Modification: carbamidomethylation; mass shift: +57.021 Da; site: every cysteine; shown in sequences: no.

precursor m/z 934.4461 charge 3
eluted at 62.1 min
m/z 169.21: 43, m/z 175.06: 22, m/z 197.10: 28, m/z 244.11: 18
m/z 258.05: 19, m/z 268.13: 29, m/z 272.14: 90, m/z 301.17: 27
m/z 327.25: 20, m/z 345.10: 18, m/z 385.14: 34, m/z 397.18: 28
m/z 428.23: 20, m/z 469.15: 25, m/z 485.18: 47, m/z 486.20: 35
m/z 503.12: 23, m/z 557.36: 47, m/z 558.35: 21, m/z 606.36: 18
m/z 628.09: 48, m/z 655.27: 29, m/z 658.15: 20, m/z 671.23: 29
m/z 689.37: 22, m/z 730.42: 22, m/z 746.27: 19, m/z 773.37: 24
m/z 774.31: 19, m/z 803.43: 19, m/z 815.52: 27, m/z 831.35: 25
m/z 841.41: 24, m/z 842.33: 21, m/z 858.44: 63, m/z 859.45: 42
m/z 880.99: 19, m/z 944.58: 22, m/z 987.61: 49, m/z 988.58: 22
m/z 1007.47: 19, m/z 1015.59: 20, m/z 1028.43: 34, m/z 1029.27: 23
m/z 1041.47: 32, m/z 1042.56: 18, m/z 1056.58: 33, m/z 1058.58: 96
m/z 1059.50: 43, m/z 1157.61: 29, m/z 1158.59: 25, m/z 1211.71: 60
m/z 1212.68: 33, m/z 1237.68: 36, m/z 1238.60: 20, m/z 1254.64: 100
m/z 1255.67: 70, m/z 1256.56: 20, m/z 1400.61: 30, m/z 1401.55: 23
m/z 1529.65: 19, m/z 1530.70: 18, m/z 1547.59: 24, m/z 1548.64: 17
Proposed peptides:
1. GTADSAWGPGQEGEGFPVAEGSR(+0.98)ATLPR (prob. 90%)
Mods: citrullination on R23; Chemical formula: C120H181N35O43; Monoisotopic mass: 2800.3053 Da; Precursor neutral mass: 2800.316 Da
Matched peaks:
y1 175.06
y2 272.14
y3 385.14
y5 557.36
y8 858.44
y9 987.61
y10 1058.58
y11 1157.61
y12 1254.64
y12++ 628.09
b4 345.10
b6 503.12
b7 689.37
b8 746.27
b11 1028.43
b15 1400.61
b16 1547.59
y8-NH3 841.41
y10-NH3 1041.47
y12-NH3 1237.68
b6-H2O 485.18
b7-H2O 671.23
b16-H2O 1529.65
y5 isotope 558.35
y8 isotope 859.45
y9 isotope 988.58
b11 isotope 1029.27
y10-NH3 isotope 1042.56
y10 isotope 1059.50
y12-NH3 isotope 1238.60
y12 isotope 1255.67
b15 isotope 1401.55
b16-H2O isotope 1530.70
b16 isotope 1548.64

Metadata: Material from Homo sapiens was analysed. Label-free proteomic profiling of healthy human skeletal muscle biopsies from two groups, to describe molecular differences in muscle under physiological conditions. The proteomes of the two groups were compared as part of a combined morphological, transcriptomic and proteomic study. Recorded for this sample: material: skeletal muscle biopsy; clinical group: healthy (no neuromuscular disorder); extract: whole tissue protein lysate, tryptic digest. Digestion was done with trypsin. MS instrument: Orbitrap Fusion Lumos | fragmentation: HCD. Low-resolution MS/MS; allow 0.5 m/z on fragment masses.